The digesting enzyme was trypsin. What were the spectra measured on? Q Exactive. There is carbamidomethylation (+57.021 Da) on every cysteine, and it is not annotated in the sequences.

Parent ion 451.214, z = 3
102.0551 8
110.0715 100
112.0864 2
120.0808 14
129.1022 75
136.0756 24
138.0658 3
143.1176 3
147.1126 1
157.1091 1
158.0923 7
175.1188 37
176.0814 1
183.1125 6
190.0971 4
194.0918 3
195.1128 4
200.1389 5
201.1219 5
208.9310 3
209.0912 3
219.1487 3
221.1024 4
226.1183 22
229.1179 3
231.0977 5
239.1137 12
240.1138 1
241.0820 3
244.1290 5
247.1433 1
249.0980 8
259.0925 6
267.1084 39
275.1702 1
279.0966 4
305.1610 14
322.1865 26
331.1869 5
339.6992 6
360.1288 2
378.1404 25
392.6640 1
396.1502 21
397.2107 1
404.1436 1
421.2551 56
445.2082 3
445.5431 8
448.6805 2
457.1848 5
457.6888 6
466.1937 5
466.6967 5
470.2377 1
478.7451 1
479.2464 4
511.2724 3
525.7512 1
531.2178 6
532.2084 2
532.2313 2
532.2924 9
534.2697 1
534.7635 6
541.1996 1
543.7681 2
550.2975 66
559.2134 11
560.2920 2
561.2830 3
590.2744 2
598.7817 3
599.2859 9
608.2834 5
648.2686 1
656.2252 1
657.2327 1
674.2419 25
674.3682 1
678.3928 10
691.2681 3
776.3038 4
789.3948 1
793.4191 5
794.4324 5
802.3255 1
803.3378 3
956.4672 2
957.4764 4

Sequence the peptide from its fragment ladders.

The precursor appears at m/z 451.214 with charge 3+; its neutral mass is 1350.620 Da.

Reading the y ions from the C-terminus, with water plus a proton (19.018) as the start:
y1 175.1188: +156.1010 = R
y2 322.1865: +147.0677 = F
y3 421.2551: +99.0686 = V
y4 550.2975: +129.0424 = E
y5 678.3928: +128.0953 = K
y6 793.4191: +115.0263 = D
The whole peptide (MH+) lies 558.21 above the last y ion, matching an open gap

b ions in order from the N-terminus, measured from a proton (1.007):
b2 267.1084: +266.1011 = maybe E + H; order not shown
b3 396.1502: +129.0418 = E
b4 559.2134: +163.0632 = Y
b5 674.2419: +115.0285 = D

Together the steps give {266.1011}EYDKEVFR, with each open stretch written as its mass.

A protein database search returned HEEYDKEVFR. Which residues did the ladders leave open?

The gap of 266.1011 is HE, calculated 266.102.
Total: 1350.620 Da calculated, 1350.620 Da from the precursor.

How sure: very strong
Fragment matches: 110.0715 immonium H; 550.2975 y4; 421.2551 y3; 267.1084 b2; 175.1188 y1; 322.1865 y2; 674.2419 b5; 378.1404 b3-H2O; 136.0756 immonium Y; 396.1502 b3; 120.0808 immonium F; 305.1610 y2-NH3; 239.1137 a2; 559.2134 b4; 678.3928 y5; 532.2924 y4-H2O; 102.0551 immonium E; 249.0980 b2-H2O; 158.0923 y1-NH3; 531.2178 a4; 259.0925 int. EE; 339.6992 y5²⁺; 466.6967 b7²⁺ M+1; 331.1869 y5-NH3²⁺; 457.1848 b7-H2O²⁺; 793.4191 y6; 466.1937 b7²⁺; 231.0977 int. EE-CO; 201.1219 int. EV-CO; 244.1290 int. DK; 279.0966 int. YD; 598.7817 y9-H2O²⁺; 229.1179 int. EV; 241.0820 int. EE-H2O; 219.1487 int. VF-CO; 445.2082 p-H2O³⁺; 112.0864 immonium R-NH3; 541.1996 b4-H2O; 656.2252 b5-H2O; 397.2107 y6²⁺; 392.6640 b6-H2O²⁺; 157.1091 y1-H2O; 247.1433 int. VF; 478.7451 y7²⁺